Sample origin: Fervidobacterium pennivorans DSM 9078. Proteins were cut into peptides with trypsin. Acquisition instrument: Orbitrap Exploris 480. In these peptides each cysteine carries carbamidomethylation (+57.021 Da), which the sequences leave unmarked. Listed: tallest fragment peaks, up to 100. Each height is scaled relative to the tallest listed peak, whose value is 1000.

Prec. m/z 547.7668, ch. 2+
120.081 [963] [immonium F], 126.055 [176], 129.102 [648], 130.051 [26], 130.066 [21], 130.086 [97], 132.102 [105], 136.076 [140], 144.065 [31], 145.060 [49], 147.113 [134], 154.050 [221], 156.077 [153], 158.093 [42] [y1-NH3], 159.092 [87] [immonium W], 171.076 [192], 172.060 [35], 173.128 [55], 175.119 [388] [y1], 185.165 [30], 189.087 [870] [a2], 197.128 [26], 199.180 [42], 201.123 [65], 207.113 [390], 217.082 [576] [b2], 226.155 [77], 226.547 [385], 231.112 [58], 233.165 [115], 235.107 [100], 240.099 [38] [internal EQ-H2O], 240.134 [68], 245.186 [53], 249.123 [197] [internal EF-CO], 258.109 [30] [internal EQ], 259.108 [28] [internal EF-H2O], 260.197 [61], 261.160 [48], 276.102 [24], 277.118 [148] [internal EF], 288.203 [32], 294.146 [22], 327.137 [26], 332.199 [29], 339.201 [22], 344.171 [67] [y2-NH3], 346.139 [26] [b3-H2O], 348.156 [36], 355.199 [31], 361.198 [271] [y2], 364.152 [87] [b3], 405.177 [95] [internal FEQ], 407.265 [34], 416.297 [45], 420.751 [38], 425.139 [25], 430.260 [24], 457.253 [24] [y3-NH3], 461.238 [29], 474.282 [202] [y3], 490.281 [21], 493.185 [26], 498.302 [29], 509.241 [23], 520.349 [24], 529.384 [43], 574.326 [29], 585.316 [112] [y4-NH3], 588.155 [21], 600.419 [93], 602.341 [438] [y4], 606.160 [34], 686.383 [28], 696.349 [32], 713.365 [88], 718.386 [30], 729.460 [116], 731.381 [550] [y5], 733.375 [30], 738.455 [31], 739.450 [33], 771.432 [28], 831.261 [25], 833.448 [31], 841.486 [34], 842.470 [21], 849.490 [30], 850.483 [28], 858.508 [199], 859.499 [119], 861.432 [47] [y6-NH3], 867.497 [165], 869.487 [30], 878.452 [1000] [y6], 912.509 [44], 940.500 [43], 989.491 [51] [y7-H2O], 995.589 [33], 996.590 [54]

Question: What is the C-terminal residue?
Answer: Arginine [R].

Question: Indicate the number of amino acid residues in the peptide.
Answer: Number of residues: 8.

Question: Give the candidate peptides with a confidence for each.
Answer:
* SEFEQLWR: 0.99

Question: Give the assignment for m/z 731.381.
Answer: The ion y5 accounts for m/z 731.381: the last 5 residues (EQLWR), charge 1+.

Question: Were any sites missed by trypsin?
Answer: No, none.